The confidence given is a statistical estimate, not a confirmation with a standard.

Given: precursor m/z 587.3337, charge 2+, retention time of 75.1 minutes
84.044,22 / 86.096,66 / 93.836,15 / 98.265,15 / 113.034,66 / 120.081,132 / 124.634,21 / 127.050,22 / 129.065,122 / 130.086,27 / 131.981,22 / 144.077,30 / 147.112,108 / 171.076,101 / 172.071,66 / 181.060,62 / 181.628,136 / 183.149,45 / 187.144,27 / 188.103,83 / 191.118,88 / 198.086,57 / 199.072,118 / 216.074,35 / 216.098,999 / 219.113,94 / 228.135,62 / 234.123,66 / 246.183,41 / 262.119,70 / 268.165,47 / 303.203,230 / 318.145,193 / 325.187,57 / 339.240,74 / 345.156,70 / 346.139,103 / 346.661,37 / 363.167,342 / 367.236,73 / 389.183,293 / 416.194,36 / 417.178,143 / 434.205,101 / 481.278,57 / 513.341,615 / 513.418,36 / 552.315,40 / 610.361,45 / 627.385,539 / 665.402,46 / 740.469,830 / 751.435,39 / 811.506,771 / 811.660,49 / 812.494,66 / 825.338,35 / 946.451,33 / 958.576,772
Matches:
* TNFAINPIGVK | 99%
Formula: C54H88N14O15; Precursor neutral mass: 1172.653 Da
Peak assignments:
216.098: b(2)
740.469: y(7)
958.576: y(9)
811.506: y(8)
513.341: y(5)
627.385: y(6)
363.167: b(3)
303.203: y(3)
417.178: b(4)-NH3
120.081: imm. F
199.072: b(2)-NH3
147.112: y(1)
346.139: b(3)-NH3
434.205: b(4)
219.113: FA internal
191.118: FA-CO internal
188.103: a(2)
367.236: PIGV internal
262.119: NF internal
345.156: b(3)-H2O
234.123: NF-CO internal
86.096: imm. L/I
228.135: IN internal
325.187: INP internal
198.086: b(2)-H2O
268.165: PIG internal
610.361: y(6)-NH3
246.183: y(2)
416.194: b(4)-H2O
130.086: y(1)-NH3

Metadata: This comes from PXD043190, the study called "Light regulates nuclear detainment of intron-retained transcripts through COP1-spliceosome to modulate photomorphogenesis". organism=Arabidopsis thaliana. Sample details: genotype: DCS1 overexpression (YFP tag); treatment: immunoprecipitation bait DCS1 (YFP tag). The peptides result from digestion with trypsin. Spectra were acquired by HCD fragmentation; the instrument was Orbitrap Fusion.